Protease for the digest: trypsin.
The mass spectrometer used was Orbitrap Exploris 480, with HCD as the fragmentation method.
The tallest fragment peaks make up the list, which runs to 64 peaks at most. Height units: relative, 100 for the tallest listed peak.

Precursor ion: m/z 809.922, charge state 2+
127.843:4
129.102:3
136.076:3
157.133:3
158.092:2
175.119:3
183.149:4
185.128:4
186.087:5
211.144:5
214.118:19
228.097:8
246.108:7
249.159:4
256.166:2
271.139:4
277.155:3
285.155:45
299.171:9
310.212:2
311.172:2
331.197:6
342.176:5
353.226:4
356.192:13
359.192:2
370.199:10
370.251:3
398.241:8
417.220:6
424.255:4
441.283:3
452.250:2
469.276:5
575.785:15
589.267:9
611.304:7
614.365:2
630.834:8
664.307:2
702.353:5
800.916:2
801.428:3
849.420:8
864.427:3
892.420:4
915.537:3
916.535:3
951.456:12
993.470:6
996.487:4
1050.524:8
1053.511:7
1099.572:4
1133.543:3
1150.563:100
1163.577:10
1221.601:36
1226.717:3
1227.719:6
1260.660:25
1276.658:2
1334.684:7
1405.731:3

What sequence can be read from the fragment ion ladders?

From precursor m/z 809.922 and charge 2+, the neutral mass comes to 1617.829 Da.

y ions read from the C-terminal end; the starting point is water plus a proton (19.018):
y1 175.119: +156.101 = R
y3 417.220: +242.101 = a gap consistent with N + Q
y5 589.267: +172.047 = a gap consistent with D + G
y6 702.353: +113.086 = L/I
y7 849.420: +147.067 = F
y8 996.487: +147.067 = F
y9 1053.511: +57.024 = G
y10 1150.563: +97.052 = P
y11 1221.601: +71.038 = A
y12 1334.684: +113.083 = L/I
y13 1405.731: +71.047 = A
MH+ exceeds the last y ion by 213.11, corresponding to a gap consistent with G + R, or N + V

With a proton (1.007) as the starting point, the b ladder from the N-terminus reads:
b2 214.118: +213.111 = a gap consistent with G + R, or N + V
b3 285.155: +71.037 = A
b4 398.241: +113.086 = L/I
b5 469.276: +71.035 = A

Partial sequence: <213.111>ALAPGFFL<172.047><242.101>R. L stands for leucine or isoleucine, which have the same mass.

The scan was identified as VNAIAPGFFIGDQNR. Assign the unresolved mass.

VN accounts for the 213.111 gap (calc. 213.111).
GD accounts for the 172.047 gap (calc. 172.048).
QN accounts for the 242.101 gap (calc. 242.102).
Calculated mass 1617.826 Da; observed 1617.829 Da.

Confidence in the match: 0.99
Ion assignments:
157.133,AI-CO internal
158.092,y1-NH3
175.119,y1
185.128,AI internal
186.087,NA internal
214.118,b2
256.166,AIA internal
285.155,b3
299.171,NAI internal
398.241,b4
417.220,y3
441.283,a5
452.250,b5-NH3
469.276,b5
575.785,y10++
589.267,y5
611.304,y11++
702.353,y6
800.916,prec-H2O++
849.420,y7
996.487,y8
1053.511,y9
1133.543,y10-NH3
1150.563,y10
1221.601,y11
1334.684,y12
1405.731,y13